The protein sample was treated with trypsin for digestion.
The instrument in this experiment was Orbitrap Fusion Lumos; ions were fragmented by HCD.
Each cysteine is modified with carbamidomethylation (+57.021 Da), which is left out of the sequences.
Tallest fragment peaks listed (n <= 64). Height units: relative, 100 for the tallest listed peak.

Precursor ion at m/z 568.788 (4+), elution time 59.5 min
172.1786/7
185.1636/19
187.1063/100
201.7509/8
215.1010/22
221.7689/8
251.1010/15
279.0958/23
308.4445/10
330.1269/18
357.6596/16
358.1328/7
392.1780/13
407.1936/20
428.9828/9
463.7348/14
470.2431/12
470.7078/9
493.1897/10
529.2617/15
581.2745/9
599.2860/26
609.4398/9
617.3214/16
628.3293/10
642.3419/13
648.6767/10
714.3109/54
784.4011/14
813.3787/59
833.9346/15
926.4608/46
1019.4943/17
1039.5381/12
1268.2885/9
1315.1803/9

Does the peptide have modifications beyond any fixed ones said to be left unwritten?
No, nothing to report.

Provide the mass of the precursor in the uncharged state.
Multiplying (m/z − 1.00728) by 4 gives a neutral mass of 2271.123 Da.

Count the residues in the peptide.
A total of 20 residues.

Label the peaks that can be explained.
187.11: a_2+, 215.10: b_2+, 251.10: int. DY-CO, 279.10: int. DY, 330.13: b_3+, 357.66: y_6++, 392.18: int. DYI, 407.19: y_7++, 463.73: y_8++, 470.24: y_4+, 493.19: b_4+, 581.27: y_5-H2O+, 599.29: y_5+, 714.31: y_6+, 784.40: y_14++, 813.38: y_7+, 833.93: y_15++, 926.46: y_8+, 1039.54: y_9+

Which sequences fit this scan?
DVDYIVKDGEVIIVDEHTGR, secure

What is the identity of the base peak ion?
m/z 187.1063 is assigned as a_2+, that is, the first 2 residues (DV), charge 1+, minus CO.

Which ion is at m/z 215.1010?
What appears at m/z 215.1010 is b_2+, namely the first 2 residues (DV), charge 1+.

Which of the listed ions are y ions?
y4, y5, y6, y7, y8, y9, y14 and y15.

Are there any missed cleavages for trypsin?
Number missed: 1, directly after K7.